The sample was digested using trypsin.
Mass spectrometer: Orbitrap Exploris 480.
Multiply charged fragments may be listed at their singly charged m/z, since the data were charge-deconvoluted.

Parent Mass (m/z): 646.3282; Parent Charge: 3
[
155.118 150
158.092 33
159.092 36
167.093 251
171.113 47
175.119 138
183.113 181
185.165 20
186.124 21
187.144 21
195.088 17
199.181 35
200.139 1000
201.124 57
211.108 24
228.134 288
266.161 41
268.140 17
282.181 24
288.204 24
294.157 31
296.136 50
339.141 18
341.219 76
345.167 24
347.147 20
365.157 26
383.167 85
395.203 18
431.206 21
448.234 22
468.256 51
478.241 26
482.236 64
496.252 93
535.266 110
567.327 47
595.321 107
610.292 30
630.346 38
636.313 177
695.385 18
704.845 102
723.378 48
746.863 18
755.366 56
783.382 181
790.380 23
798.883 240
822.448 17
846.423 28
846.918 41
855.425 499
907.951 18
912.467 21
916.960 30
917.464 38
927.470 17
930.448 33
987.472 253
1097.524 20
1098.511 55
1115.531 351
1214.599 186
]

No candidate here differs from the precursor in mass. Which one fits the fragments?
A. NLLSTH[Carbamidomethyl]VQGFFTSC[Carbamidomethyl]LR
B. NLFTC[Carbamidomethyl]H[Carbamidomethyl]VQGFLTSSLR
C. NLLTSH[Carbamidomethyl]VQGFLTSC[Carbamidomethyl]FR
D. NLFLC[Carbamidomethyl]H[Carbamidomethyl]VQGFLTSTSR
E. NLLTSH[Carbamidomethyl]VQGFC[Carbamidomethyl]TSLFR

A. Matched b and y ions stand at 19 for A, 4 for B, 13 for C, 4 for D and 13 for E.

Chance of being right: 0.90
Fragment ions: y1 +R = 175.119, y2 +L = 288.204, y3 +C[Carbamidomethyl] = 448.234, y4 +S = 535.266, y4²⁺ = 268.140, y5 +T = 636.313, y6 +F = 783.382, y7 +F = 930.448, y8 +G = 987.472, y9 +Q = 1115.531, y10 +V = 1214.599, y11²⁺ +H[Carbamidomethyl] = 704.845, y12²⁺ +T = 755.366, y13²⁺ +S = 798.883, y14²⁺ +L = 855.425, b2 +NL = 228.134, b3 +L = 341.219, b6 +STH[Carbamidomethyl] = 723.378, b7 +V = 822.448, y1-NH3 = 158.092, y3-NH3 = 431.206, y9-H2O = 1097.524, y9-NH3 = 1098.511, y14-H2O²⁺ = 846.423, y14-NH3²⁺ = 846.918, b2-NH3 = 211.108, a2 = 200.139, a6 = 695.385, internal-LS-H2O = 183.113, internal-LS = 201.124, internal-H[Carbamidomethyl]V-CO = 266.161, internal-H[Carbamidomethyl]V = 294.157, internal-TH[Carbamidomethyl] = 296.136, internal-STH[Carbamidomethyl]-H2O = 365.157, internal-STH[Carbamidomethyl] = 383.167, internal-TH[Carbamidomethyl]V = 395.203, internal-STH[Carbamidomethyl]V = 482.236, internal-LSTH[Carbamidomethyl] = 496.252